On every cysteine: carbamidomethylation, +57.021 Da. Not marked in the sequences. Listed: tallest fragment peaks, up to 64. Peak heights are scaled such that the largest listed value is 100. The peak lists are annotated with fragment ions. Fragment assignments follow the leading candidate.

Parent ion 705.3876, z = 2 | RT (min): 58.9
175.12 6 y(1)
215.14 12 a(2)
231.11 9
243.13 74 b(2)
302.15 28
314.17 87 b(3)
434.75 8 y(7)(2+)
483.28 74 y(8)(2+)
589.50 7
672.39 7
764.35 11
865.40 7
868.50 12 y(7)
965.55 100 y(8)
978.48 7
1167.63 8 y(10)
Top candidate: LEAMPPVWTLPR
Reliability: 99%
Calculated mass: 1408.7537 Da | Explained intensity: 84% | Protein match: Ferritin superfamily protein (CCNA_00592, A0A0H3C532) | Protein positions: 37-48 | Neutral mass: 1408.761 Da

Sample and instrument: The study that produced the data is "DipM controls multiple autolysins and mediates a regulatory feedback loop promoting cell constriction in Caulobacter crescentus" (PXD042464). The sample is from Caulobacter vibrioides. Experimental condition: strain: NA1000 derivative; material: cells; extract: anti-FLAG co-immunoprecipitation after formaldehyde crosslinking. Proteolysis was carried out with trypsin. Precursors were fragmented using HCD; instrument: Q Exactive Plus.